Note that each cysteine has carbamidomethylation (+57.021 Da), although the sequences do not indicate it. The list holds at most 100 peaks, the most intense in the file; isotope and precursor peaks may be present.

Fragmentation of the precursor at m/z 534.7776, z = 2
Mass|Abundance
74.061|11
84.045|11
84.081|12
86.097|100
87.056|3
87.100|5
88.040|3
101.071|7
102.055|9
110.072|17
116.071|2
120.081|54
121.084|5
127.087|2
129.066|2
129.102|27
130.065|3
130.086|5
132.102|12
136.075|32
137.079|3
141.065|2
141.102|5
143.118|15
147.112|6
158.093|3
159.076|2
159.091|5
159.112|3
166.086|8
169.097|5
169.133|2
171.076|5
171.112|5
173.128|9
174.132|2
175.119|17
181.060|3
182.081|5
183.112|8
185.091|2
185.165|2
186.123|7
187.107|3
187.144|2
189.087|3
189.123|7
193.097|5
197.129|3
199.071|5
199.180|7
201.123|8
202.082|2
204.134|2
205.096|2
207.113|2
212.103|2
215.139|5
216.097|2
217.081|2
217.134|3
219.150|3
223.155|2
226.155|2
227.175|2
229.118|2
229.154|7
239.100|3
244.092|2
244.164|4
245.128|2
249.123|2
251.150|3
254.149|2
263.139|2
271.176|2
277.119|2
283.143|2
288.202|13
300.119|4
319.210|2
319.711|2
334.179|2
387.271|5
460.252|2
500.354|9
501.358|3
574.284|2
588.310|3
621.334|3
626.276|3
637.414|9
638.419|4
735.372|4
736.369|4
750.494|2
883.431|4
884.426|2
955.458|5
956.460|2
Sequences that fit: {"IGYFQGDIR": 0.99}
PTMs: none; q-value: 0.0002; Observed mass: 1067.541 Da; Stretches of unproven order: G6-D7
Interpreted peaks:
86.097,immonium L/I
120.081,immonium F
136.075,immonium Y
175.119,y1
143.118,a2
288.202,y2
84.045,immonium Q-NH3
201.123,internal DI-CO
101.071,immonium Q
955.458,y8
171.112,b2
87.100,immonium L/I isotope
121.084,immonium F isotope
735.372,y6
88.040,immonium D
588.310,y5
158.093,y1-NH3
137.079,immonium Y isotope
229.118,internal DI
956.460,y8 isotope
271.176,y2-NH3
460.252,y4
334.179,b3

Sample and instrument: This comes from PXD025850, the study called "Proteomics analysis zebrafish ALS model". Sample from Danio rerio. Larvae lysed, TCA/acetone precipitation, urea, DTT reduction, iodoacetamide alkylation, trypsin digestion, C18 ZipTip cleanup; Easy-nLC II nanoLC on C18 column coupled to Q Exactive, data-dependent top17, 140 min gradient. The sample: material: whole larvae; time: 6 days post fertilization. Peptides were produced with trypsin as the protease. Data were collected on Q Exactive.